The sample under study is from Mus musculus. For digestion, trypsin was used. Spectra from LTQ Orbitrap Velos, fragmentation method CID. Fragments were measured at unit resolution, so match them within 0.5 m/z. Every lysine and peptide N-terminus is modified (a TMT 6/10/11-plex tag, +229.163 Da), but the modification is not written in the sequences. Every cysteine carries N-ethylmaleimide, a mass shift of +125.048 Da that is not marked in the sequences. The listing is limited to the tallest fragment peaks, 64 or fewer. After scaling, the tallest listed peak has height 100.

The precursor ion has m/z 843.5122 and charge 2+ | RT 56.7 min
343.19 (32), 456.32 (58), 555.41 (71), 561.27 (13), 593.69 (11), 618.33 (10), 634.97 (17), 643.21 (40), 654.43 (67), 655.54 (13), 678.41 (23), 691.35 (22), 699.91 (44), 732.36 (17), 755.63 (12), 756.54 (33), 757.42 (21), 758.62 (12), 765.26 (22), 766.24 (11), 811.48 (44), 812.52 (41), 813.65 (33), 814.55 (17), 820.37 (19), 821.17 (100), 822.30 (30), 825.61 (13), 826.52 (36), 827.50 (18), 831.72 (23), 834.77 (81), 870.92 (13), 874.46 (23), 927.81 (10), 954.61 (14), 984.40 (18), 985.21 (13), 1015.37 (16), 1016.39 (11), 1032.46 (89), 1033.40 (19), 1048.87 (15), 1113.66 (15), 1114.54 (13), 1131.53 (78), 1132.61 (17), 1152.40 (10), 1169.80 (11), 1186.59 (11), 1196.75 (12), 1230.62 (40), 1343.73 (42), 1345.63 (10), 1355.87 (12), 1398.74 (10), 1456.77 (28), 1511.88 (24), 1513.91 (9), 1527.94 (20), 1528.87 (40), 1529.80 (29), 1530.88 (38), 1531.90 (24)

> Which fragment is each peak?
343.19 → b1
456.32 → b2
555.41 → b3
618.33 → y3
654.43 → b4
655.54 → b4 iso1
732.36 → y4
834.77 → precursor-H2O^2
954.61 → b6
1032.46 → y6
1033.40 → y6 iso1
1131.53 → y7
1132.61 → y7 iso1
1196.75 → b8
1230.62 → y8
1343.73 → y9

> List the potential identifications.
#1 LLVVWNNQNK 0.99

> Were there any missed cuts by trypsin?
No site was missed.

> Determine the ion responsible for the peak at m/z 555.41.
The signal at m/z 555.41 is annotated b3: the first 3 residues (LLV), charge 1+.